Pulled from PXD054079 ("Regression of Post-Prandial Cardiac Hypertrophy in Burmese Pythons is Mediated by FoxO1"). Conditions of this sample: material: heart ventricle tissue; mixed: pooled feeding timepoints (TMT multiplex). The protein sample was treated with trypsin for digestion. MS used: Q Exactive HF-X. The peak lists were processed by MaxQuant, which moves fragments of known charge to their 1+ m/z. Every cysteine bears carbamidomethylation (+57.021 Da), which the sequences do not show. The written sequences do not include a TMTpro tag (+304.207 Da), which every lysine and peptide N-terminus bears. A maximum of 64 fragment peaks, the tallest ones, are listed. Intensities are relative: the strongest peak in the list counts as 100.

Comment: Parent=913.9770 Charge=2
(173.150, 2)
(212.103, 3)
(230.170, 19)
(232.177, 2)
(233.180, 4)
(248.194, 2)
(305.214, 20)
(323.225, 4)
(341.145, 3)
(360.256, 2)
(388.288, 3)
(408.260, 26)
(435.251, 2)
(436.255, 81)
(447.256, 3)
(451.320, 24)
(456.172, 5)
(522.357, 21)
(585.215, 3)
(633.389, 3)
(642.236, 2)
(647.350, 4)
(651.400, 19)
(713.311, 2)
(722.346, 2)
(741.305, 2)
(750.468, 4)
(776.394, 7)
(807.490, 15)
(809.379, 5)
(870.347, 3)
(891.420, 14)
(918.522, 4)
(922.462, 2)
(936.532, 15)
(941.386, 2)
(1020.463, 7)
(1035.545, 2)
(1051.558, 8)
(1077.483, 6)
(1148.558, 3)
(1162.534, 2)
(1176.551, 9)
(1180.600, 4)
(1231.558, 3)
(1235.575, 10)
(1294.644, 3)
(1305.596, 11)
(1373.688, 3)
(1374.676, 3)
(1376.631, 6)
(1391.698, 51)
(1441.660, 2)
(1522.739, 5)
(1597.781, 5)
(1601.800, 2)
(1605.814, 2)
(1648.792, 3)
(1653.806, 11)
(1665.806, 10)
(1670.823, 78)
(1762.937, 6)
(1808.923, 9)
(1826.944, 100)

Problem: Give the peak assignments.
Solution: 451.320 y1, 522.357 y2, 651.400 y3, 750.468 y4, 807.490 y5, 936.532 y6, 1051.558 y7, 1180.600 y8, 1294.644 y9, 1391.698 y10, 436.255 b1, 647.350 b3, 776.394 b4, 891.420 b5, 1020.463 b6, 1077.483 b7, 1176.551 b8, 1305.596 b9, 1376.631 b10, 633.389 y3-H2O, 918.522 y6-H2O, 1373.688 y10-H2O, 1374.676 y10-NH3, 408.260 a1, 1148.558 a8, 1826.944 parent, 212.103 int PN, 341.145 int PNE, 456.172 int PNED, 585.215 int PNEDE, 642.236 int PNEDEG, 305.214 intact tag

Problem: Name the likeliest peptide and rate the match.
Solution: MPNEDEGVEAK, almost certain, 99%